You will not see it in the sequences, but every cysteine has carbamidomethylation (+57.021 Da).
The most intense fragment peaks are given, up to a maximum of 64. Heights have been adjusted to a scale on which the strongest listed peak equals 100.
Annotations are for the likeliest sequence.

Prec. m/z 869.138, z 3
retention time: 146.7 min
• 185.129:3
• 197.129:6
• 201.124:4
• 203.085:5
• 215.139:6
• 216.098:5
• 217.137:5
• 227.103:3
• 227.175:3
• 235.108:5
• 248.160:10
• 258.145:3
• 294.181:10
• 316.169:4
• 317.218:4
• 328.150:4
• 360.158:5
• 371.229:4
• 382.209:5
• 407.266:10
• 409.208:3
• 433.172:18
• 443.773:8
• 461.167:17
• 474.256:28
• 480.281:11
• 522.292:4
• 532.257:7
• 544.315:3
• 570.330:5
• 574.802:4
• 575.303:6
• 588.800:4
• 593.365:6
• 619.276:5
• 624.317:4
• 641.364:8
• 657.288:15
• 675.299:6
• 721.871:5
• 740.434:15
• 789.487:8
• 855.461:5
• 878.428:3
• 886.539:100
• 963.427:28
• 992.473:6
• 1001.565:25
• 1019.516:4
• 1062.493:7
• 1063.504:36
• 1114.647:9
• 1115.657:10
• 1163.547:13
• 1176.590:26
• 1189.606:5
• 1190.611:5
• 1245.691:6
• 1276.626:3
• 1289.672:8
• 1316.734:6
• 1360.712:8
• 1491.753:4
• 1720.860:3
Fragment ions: internal AGS at 216.10, b2+ at 258.15, internal PPV at 294.18, y3+ at 317.22, b3+ at 371.23, internal PPVI at 407.27, internal DPPV at 409.21, y8++ at 443.77, y4+ at 480.28, internal PVIYA at 544.32, internal PPVIY at 570.33, y5+ at 593.37, internal PPVIYA at 641.36, y7+ at 789.49, y8+ at 886.54, y9+ at 1001.57, y10+ at 1114.65, y10+ 13C at 1115.66, b14+ at 1491.75
Best candidate: KELAGSFENAILAM(ox)LDPPVIYAVK 90%
Modifications: oxidation on M14
Elemental formula: C120H193N27O35S
Intensity explained: 39%
Precursor neutral mass: 2604.392 Da
Order not fixed by the main ion series: K1-E2, A4-M14, P18-V19, A22-K24

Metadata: Biological source: Dicentrarchus labrax. The proteins had been digested by trypsin. The data come from Q Exactive.